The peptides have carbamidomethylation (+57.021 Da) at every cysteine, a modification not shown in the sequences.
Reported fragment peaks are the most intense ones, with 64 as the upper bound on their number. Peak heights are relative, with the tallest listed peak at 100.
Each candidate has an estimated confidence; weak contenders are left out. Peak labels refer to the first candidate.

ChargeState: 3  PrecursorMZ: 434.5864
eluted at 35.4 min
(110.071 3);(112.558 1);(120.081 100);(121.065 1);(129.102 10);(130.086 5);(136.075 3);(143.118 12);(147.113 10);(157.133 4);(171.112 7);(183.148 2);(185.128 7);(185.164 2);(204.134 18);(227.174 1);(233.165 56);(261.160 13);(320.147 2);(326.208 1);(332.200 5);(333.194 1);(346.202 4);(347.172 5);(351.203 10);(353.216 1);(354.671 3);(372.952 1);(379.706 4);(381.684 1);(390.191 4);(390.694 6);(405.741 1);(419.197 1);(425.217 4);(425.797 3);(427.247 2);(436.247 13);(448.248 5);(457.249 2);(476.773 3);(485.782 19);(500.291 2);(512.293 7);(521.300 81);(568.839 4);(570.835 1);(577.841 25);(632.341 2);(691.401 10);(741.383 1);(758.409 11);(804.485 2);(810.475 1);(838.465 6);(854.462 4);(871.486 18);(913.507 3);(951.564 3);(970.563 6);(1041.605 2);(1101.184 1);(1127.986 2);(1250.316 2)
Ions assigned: 147.113 y1 +K, 204.134 y2 +G, 351.203 y3 +F, 758.409 y7, 379.706 y7²⁺, 871.486 y8 +L, 436.247 y8²⁺, 970.563 y9 +V, 485.782 y9²⁺, 1041.605 y10 +A, 521.300 y10²⁺, 577.841 y11²⁺ +L, 261.160 b2 +FL, 332.200 b3 +A, 129.102 y1-H2O, 130.086 y1-NH3, 333.194 y3-H2O, 741.383 y7-NH3, 854.462 y8-NH3, 233.165 a2, 143.118 int AV-CO, 157.133 int LA-CO, 171.112 int AV, 185.128 int LA, 110.071 H immonium, 120.081 F immonium
Candidate: FLAVLGRGHFGK - near certain, 99%
Calculated mass: 1300.7404 Da; Explained intensity: 80%; Bond coverage: 8 of 11; Source protein: Serine/threonine-protein kinase N1 (PKN1, Q16512); Position in protein: 617-628; Species: Homo sapiens; Neutral mass: 1300.737 Da; Order taken from the database: G6-H9

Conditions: Sample origin: Homo sapiens. Protease: trypsin. Fragmentation method: HCD.